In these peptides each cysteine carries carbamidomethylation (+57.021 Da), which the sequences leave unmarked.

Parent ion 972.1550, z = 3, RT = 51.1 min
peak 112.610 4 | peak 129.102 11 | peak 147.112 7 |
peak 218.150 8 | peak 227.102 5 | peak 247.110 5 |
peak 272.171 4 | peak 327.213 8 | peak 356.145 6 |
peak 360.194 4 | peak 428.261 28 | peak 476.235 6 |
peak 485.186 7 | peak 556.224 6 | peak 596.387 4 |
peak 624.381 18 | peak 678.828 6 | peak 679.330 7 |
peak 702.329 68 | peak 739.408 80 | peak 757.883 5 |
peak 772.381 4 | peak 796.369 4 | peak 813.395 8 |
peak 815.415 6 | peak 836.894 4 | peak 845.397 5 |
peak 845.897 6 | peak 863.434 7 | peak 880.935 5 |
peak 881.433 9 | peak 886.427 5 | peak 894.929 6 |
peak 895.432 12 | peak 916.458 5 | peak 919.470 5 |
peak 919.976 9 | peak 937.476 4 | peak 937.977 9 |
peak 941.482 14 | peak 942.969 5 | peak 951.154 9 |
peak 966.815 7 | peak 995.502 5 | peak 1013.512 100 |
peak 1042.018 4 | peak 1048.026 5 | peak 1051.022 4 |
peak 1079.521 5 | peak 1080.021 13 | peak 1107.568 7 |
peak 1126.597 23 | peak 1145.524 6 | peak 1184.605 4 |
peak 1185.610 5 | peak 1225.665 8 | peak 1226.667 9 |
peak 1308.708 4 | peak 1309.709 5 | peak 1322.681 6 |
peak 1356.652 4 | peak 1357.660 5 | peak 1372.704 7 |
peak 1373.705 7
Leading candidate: RVATPVDW(+15.99)KDGDSVM(+15.99)VLPTIPEEEAK
Probability: 90%
PTMs: oxidation on W8 and oxidation on M15 | Molecular formula: C127H204N32O44S | Theoretical neutral mass: 2913.4430 Da | Mass error: +0.1 ppm | Matched intensity: 80% | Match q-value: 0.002 | Protein: Peroxiredoxin-6 (PRDX6, P30041) | Protein positions: 174-199
Fragment matches:
peak 112.610 4 [unassigned] | peak 129.102 11 [y_1-H2O] | peak 147.112 7 [y_1] |
peak 218.150 8 [y_2] | peak 227.102 5 [int(PE)] | peak 247.110 5 [int(VM(+15.99))] |
peak 272.171 4 [unassigned] | peak 327.213 8 [b_3] | peak 356.145 6 [int(PEE)] |
peak 360.194 4 [int(M(+15.99)VL)] | peak 428.261 28 [b_4] | peak 476.235 6 [y_4] |
peak 485.186 7 [int(PEEE)] | peak 556.224 6 [int(PEEEA)] | peak 596.387 4 [a_6] |
peak 624.381 18 [b_6] | peak 678.828 6 [b_12²⁺] | peak 679.330 7 [b_12²⁺ iso1] |
peak 702.329 68 [y_6] | peak 739.408 80 [b_7] | peak 757.883 5 [unassigned] |
peak 772.381 4 [unassigned] | peak 796.369 4 [unassigned] | peak 813.395 8 [unassigned] |
peak 815.415 6 [y_7] | peak 836.894 4 [unassigned] | peak 845.397 5 [b_15²⁺] |
peak 845.897 6 [b_15²⁺ iso1] | peak 863.434 7 [unassigned] | peak 880.935 5 [unassigned] |
peak 881.433 9 [unassigned] | peak 886.427 5 [unassigned] | peak 894.929 6 [b_16²⁺] |
peak 895.432 12 [b_16²⁺ iso1] | peak 916.458 5 [y_8] | peak 919.470 5 [unassigned] |
peak 919.976 9 [unassigned] | peak 937.476 4 [unassigned] | peak 937.977 9 [unassigned] |
peak 941.482 14 [b_8] | peak 942.969 5 [unassigned] | peak 951.154 9 [unassigned] |
peak 966.815 7 [unassigned] | peak 995.502 5 [y_9-H2O] | peak 1013.512 100 [y_9] |
peak 1042.018 4 [b_19-NH3²⁺] | peak 1048.026 5 [unassigned] | peak 1051.022 4 [unassigned] |
peak 1079.521 5 [y_19-H2O²⁺] | peak 1080.021 13 [y_19-NH3²⁺] | peak 1107.568 7 [unassigned] |
peak 1126.597 23 [y_10] | peak 1145.524 6 [unassigned] | peak 1184.605 4 [b_10] |
peak 1185.610 5 [b_10 iso1] | peak 1225.665 8 [y_11] | peak 1226.667 9 [y_11 iso1] |
peak 1308.708 4 [y_12-CH4SO] | peak 1309.709 5 [y_12-CH4SO iso1] | peak 1322.681 6 [unassigned] |
peak 1356.652 4 [b_12] | peak 1357.660 5 [b_12 iso1] | peak 1372.704 7 [y_12] |
peak 1373.705 7 [y_12 iso1]

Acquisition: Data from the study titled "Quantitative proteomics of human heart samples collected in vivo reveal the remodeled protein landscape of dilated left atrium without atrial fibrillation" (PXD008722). Sample origin: Homo sapiens. Deep label-free proteomics of cardiac biopsies taken during mitral valve surgery from patients with mitral valve regurgitation and dilated left atrium but no atrial fibrillation, comparing right atrium, left atrium and left ventricle. These runs cover only right atrial biopsies from three individuals, each pre-fractionated into 12 high-pH fractions. Sample details: material: right atrium biopsy; clinical group: mitral valve regurgitation; fraction: 4. Protease used: trypsin. Precursors were fragmented using HCD; instrument: Q Exactive.